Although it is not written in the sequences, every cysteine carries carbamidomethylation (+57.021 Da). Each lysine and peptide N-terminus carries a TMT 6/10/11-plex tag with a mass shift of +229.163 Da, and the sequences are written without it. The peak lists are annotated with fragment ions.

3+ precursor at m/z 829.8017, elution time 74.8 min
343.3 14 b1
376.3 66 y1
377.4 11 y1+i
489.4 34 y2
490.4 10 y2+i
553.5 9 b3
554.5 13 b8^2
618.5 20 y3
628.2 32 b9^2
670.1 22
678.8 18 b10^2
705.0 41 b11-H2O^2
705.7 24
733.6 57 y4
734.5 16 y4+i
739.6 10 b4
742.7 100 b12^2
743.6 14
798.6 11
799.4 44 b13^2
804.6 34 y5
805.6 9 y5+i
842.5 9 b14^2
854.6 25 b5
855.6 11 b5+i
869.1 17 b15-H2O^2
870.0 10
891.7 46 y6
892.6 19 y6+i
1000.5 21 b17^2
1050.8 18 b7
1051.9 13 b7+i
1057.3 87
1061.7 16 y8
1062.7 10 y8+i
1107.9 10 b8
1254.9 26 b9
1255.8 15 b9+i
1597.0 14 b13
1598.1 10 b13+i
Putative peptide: LPIWDPVGFTAGLSADELK
Conf.: near certain, 99%
Mods: only the fixed ones | Calculated monoisotopic mass: 2486.3827 Da | Matched intensity: 83% | Bonds covered: 16 of 18 | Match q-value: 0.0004 | Protein match: Uncharacterized protein (PCAL00307_LOCUS3276, A0A7S4E3G0) | Order not fixed by the main ion series: P2-I3, P6-V7

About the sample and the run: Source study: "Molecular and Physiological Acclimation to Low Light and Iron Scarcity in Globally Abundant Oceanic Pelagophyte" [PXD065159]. Sample source (organism): Pelagomonas calceolata. Experimental condition: strain: CCMP1756; material: cells; medium: Aquil synthetic seawater; mixed conditions: iron replete, deplete and resupply at high and low light, day and night, plus pooled reference; fraction: 9. For digestion, trypsin was used. Instrument used: LTQ Orbitrap Velos. Fragmentation used: CID. The fragment scans are low resolution (about ±0.5 m/z).